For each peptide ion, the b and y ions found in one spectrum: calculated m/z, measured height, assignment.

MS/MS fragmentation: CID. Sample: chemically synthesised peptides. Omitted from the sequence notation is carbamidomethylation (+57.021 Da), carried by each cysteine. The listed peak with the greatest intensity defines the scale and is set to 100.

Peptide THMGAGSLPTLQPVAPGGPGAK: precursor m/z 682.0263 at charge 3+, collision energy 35
* 292.164,2 (y7++)
* 425.743,50 (y10++)
* 427.176,4 (b4)
* 477.229,2 (b10++)
* 486.267,2 (y6)
* 489.772,5 (y11++)
* 498.213,2 (b5)
* 533.771,12 (b11++)
* 546.314,2 (y12++)
* 583.320,30 (y7)
* 596.838,3 (y13++)
* 597.800,70 (b12++)
* 642.266,2 (b7)
* 645.364,14 (y14++)
* 646.327,9 (b13++)
* 654.357,19 (y8)
* 695.861,2 (b14++)
* 701.906,1 (y15++)
* 731.380,15 (b15++)
* 753.425,5 (y9)
* 755.350,15 (b8)
* 779.906,1 (b16++)
* 808.417,2 (b17++)
* 809.452,2 (y18++)
* 836.927,2 (b18++)
* 837.962,2 (y19++)
* 850.478,100 (y10)
* 852.403,11 (b9)
* 885.454,2 (b19++)
* 903.483,2 (y20++)
* 913.965,1 (b20++)
* 949.483,3 (b21++)
* 953.451,4 (b10)
* 978.537,11 (y11)
* 1066.535,7 (b11)
* 1194.594,20 (b12)

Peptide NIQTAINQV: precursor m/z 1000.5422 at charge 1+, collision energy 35
* 356.193,4 (b3)
* 360.188,3 (y3)
* 457.241,6 (b4)
* 473.272,5 (y4)
* 528.278,34 (b5)
* 544.309,8 (y5)
* 641.362,77 (b6)
* 645.357,14 (y6)
* 755.405,29 (b7)
* 773.415,26 (y7)
* 883.463,100 (b8)
* 886.499,5 (y8)

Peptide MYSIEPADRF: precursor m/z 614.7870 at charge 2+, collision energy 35
* 295.111,15 (b2)
* 303.156,2 (y5++)
* 322.187,6 (y2)
* 382.143,8 (b3)
* 424.219,2 (y7++)
* 437.214,2 (y3)
* 467.735,8 (y8++)
* 495.227,5 (b4)
* 508.251,3 (y4)
* 532.247,20 (b9++)
* 549.267,7 (y9++)
* 605.304,100 (y5)
* 624.270,6 (b5)
* 734.347,44 (y6)
* 847.431,12 (y7)
* 907.387,1 (b8)
* 934.463,46 (y8)
* 1063.488,2 (b9)
* 1097.526,3 (y9)

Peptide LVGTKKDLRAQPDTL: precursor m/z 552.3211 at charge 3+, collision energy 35
* 213.160,4 (b2)
* 233.150,5 (y2)
* 314.213,2 (b6++)
* 371.727,2 (b7++)
* 428.269,2 (b8++)
* 445.229,9 (y4)
* 499.324,4 (b5)
* 506.319,2 (b9++)
* 514.772,3 (y9++)
* 605.867,33 (b11++)
* 627.419,1 (b6)
* 642.867,3 (y11++)
* 654.393,4 (b12++)
* 693.391,6 (y12++)
* 711.907,56 (b13++)
* 721.902,23 (y13++)
* 742.446,10 (b7)
* 762.431,100 (b14++)
* 771.436,5 (y14++)
* 913.510,1 (y8)

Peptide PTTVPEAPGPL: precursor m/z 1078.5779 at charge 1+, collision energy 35
* 383.229,36 (y4)
* 399.224,2 (b4)
* 454.266,10 (y5)
* 496.277,4 (b5)
* 625.319,3 (b6)
* 680.361,100 (y7)
* 696.356,56 (b7)
* 779.430,8 (y8)
* 793.409,3 (b8)
* 850.430,12 (b9)
* 880.477,3 (y9)
* 947.483,7 (b10)

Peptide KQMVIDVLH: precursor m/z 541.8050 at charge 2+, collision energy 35
* 156.077,19 (y1)
* 242.132,2 (y4++)
* 244.138,8 (b4++)
* 257.161,7 (b2)
* 269.161,17 (y2)
* 348.208,3 (y6++)
* 358.194,2 (b6++)
* 368.229,37 (y3)
* 388.201,7 (b3)
* 407.728,1 (b7++)
* 413.728,2 (y7++)
* 464.270,4 (b8++)
* 477.758,14 (y8++)
* 483.256,38 (y4)
* 487.270,14 (b4)
* 596.340,34 (y5)
* 600.354,15 (b5)
* 695.409,25 (y6)
* 715.381,43 (b6)
* 814.449,20 (b7)
* 826.449,69 (y7)
* 927.533,100 (b8)
* 954.508,65 (y8)

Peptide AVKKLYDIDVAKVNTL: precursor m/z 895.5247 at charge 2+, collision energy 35
* 299.208,4 (b3)
* 347.193,1 (y3)
* 427.303,8 (b4)
* 446.261,2 (y4)
* 523.798,2 (b9++)
* 540.387,19 (b5)
* 573.332,2 (b10++)
* 574.356,23 (y5)
* 608.850,5 (b11++)
* 645.393,22 (y6)
* 672.898,15 (b12++)
* 703.450,23 (b6)
* 722.432,46 (b13++)
* 744.461,40 (y7)
* 746.424,18 (y13++)
* 779.454,66 (b14++)
* 810.472,37 (y14++)
* 818.477,68 (b7)
* 829.977,100 (b15++)
* 859.488,39 (y8)
* 931.561,35 (b8)
* 972.572,60 (y9)
* 1046.588,45 (b9)
* 1087.599,28 (y10)
* 1145.656,36 (b10)
* 1216.694,42 (b11)
* 1250.663,42 (y11)
* 1344.789,22 (b12)
* 1363.747,26 (y12)
* 1443.857,14 (b13)
* 1491.842,13 (y13)
* 1557.900,1 (b14)

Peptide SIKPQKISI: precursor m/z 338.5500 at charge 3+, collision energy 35
* 201.123,9 (b2)
* 329.218,1 (b3)
* 332.218,13 (y3)
* 398.258,5 (b7++)
* 407.263,100 (y7++)
* 441.774,2 (b8++)
* 463.805,15 (y8++)
* 685.424,2 (y6)

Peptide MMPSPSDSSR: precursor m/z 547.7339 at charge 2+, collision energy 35
* 263.088,9 (b2)
* 324.651,1 (y6++)
* 349.183,1 (y3)
* 416.693,100 (y8++)
* 447.173,1 (b4)
* 482.214,2 (y9++)
* 648.295,5 (y6)
* 735.327,2 (y7)
* 832.380,42 (y8)
* 833.317,10 (b8)

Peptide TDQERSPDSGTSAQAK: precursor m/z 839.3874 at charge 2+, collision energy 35
* 346.208,2 (y3)
* 417.246,3 (y4)
* 474.183,2 (b4)
* 504.278,5 (y5)
* 587.752,2 (b11++)
* 602.799,13 (y12++)
* 605.325,4 (y6)
* 630.284,10 (b5)
* 631.268,3 (b12++)
* 662.347,5 (y7)
* 666.787,2 (b13++)
* 667.321,2 (y13++)
* 717.316,10 (b6)
* 731.350,100 (y14++)
* 749.379,60 (y8)
* 766.335,10 (b15++)
* 788.864,2 (y15++)
* 814.369,1 (b7)
* 864.406,1 (y9)
* 929.396,65 (b8)
* 961.458,12 (y10)
* 1016.428,7 (b9)
* 1048.491,9 (y11)
* 1073.449,5 (b10)
* 1174.497,8 (b11)
* 1204.592,4 (y12)
* 1261.529,5 (b12)
* 1332.566,13 (b13)
* 1333.634,7 (y13)
* 1460.625,13 (b14)
* 1461.693,6 (y14)
* 1531.662,8 (b15)